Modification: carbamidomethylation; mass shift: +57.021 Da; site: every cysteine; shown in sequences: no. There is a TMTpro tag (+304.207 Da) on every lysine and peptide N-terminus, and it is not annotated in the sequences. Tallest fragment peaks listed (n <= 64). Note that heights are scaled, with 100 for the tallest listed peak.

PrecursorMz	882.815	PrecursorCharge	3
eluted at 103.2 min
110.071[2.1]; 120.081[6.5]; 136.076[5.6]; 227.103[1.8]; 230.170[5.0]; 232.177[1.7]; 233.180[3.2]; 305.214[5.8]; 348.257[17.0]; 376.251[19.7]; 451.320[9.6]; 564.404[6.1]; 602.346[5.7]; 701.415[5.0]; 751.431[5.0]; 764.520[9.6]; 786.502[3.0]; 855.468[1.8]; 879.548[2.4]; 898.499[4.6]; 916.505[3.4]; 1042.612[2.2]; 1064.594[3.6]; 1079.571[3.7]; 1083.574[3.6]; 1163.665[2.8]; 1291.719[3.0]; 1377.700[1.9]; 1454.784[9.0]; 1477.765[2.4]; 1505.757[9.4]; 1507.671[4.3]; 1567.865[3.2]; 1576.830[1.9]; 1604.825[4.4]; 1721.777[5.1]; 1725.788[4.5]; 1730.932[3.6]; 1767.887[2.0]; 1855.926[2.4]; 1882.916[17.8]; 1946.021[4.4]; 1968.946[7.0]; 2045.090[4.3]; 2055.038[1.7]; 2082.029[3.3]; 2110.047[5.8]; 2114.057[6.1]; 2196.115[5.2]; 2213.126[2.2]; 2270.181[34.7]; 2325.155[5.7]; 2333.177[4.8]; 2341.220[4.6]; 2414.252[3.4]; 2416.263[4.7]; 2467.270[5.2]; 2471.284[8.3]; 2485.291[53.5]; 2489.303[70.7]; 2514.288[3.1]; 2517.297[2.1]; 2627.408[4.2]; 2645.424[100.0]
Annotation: nothing assigned
Suggested sequence: unidentified
Observed mass: 2645.423 Da

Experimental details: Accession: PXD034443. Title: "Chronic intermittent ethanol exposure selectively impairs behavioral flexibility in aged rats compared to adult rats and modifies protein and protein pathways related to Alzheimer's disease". The sample material stems from Rattus norvegicus. Recorded for this sample: material: hippocampus; time: aged (70 weeks old at start); tmt mix: ethanol gavage and water gavage rats; fraction: 12. Enzyme used for proteolysis: trypsin. The peptides were measured on Q Exactive HF.